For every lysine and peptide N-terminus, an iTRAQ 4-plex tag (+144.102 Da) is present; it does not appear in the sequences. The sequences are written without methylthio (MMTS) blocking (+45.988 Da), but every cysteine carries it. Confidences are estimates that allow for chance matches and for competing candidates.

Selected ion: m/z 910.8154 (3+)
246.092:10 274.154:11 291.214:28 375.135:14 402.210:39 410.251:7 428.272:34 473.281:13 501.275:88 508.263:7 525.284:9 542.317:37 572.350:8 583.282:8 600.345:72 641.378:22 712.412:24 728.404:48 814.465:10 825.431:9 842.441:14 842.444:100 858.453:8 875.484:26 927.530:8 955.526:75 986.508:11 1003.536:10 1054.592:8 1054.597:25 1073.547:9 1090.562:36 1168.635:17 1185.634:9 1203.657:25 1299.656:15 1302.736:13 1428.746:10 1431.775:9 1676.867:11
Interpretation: EQVVQNLVNMEVLSQYAVNHK
Estimated probability: 99%
Not ruled out: none found
Molecular formula: C114[13C]6H196N32[15N]2O36S
Monoisotopic mass: 2729.4414 Da
Error: -6.2 ppm
Backbone bonds with an ion: 20 of 20
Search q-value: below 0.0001
Source protein: peptidylprolyl isomerase (DN052_05660, A0A2W1K680)
Measured neutral mass: 2729.424 Da
Matched peaks: [(246.092, "internal NM"), (274.154, "b1"), (291.214, "y1"), (402.210, "b2"), (428.272, "y2"), (473.281, "a3"), (501.275, "b3"), (525.284, "y3-NH3"), (542.317, "y3"), (572.350, "a4"), (600.345, "b4"), (641.378, "y4"), (712.412, "y5"), (728.404, "b5"), (825.431, "b6-NH3"), (842.444, "b6"), (858.453, "y6-NH3"), (875.484, "y6"), (927.530, "a7"), (955.526, "b7"), (986.508, "y7-NH3"), (1003.536, "y7"), (1054.597, "b8"), (1073.547, "y8-NH3"), (1090.562, "y8"), (1168.635, "b9"), (1185.634, "y9-H2O"), (1203.657, "y9"), (1302.736, "y10"), (1428.746, "b11"), (1431.775, "y11"), (1676.867, "y13")]

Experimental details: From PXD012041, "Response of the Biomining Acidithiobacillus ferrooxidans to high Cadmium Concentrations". Species: Acidithiobacillus ferrooxidans ATCC 53993. Sample details: strain: ATCC 53993; material: cells; itraq mix: control (114), adapted to 100 mM CdSO4 (115), 60 min shock in 75 mM CdSO4 (116). Protein digestion was performed with trypsin. The instrument was TripleTOF 5600.